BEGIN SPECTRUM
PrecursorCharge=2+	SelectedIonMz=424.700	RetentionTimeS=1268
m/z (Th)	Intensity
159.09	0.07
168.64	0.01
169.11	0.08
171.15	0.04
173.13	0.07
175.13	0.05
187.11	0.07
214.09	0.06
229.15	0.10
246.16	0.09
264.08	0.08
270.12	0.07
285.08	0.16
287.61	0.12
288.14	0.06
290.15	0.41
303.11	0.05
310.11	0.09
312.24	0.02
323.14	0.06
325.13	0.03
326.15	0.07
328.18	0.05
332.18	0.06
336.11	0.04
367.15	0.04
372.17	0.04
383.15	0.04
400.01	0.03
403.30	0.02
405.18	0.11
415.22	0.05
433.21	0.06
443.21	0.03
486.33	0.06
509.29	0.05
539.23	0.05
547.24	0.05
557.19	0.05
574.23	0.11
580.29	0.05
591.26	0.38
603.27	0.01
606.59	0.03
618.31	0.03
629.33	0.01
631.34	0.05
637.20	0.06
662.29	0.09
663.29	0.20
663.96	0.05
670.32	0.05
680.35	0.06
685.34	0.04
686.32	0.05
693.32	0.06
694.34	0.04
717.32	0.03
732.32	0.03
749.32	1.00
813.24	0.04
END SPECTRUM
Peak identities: {"y2 +DR": 290.15, "y3 +D": 405.18, "y4 +W": 591.26, "y5 +A": 662.29, "y6 +S": 749.32, "b2 +VS": 187.11, "y4-NH3": 574.23, "y4-NH3^2+": 287.61, "y5-NH3^2+": 323.14, "imm. W": 159.09}
ID: VSAWDDR
Posterior probability: 0.98
Theoretical neutral mass: 847.3824 Da
Cleavages seen: 5 of 6
Source protein: Cytochrome c oxidase subunit 6B1 (Cox6b1, P56391)
Residues the ladder does not order: D6-R7

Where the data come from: Sampled organism(s): Mus musculus. Digest: trypsin. These spectra were measured on impact II.